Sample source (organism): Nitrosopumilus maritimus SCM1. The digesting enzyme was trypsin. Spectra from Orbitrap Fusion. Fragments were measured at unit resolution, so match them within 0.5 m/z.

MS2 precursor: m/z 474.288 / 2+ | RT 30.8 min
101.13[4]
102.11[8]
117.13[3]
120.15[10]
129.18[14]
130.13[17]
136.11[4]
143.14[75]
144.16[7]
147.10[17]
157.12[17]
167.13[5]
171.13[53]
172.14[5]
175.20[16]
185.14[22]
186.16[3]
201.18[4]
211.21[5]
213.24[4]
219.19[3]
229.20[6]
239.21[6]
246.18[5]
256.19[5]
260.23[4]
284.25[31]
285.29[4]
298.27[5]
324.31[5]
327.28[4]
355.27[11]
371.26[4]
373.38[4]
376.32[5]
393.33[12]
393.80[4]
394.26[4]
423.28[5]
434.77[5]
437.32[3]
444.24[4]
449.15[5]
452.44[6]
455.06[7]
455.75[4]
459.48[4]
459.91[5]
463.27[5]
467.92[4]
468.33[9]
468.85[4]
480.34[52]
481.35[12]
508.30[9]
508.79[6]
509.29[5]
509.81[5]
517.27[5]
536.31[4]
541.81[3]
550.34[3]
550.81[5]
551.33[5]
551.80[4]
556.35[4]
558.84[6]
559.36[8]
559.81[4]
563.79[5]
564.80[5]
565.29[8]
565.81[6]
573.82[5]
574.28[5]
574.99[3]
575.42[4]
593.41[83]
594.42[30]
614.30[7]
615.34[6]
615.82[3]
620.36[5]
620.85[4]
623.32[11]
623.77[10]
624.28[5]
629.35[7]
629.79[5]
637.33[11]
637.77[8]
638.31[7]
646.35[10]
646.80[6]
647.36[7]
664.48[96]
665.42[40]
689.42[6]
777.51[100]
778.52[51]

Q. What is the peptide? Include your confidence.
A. AVLALSFAR
ID confidence: confident
Next best: none

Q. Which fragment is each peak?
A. 120.15 (immonium F) | 143.14 (a2) | 157.12 (y1-H2O) | 171.13 (b2) | 175.20 (y1) | 229.20 (y2-NH3) | 246.18 (y2) | 284.25 (b3) | 355.27 (b4) | 393.33 (y3) | 463.27 (y4-NH3) | 468.33 (b5) | 480.34 (y4) | 481.35 (y4 isotope) | 593.41 (y5) | 594.42 (y5 isotope) | 646.35 (y6-H2O) | 664.48 (y6) | 665.42 (y6 isotope) | 777.51 (y7) | 778.52 (y7 isotope)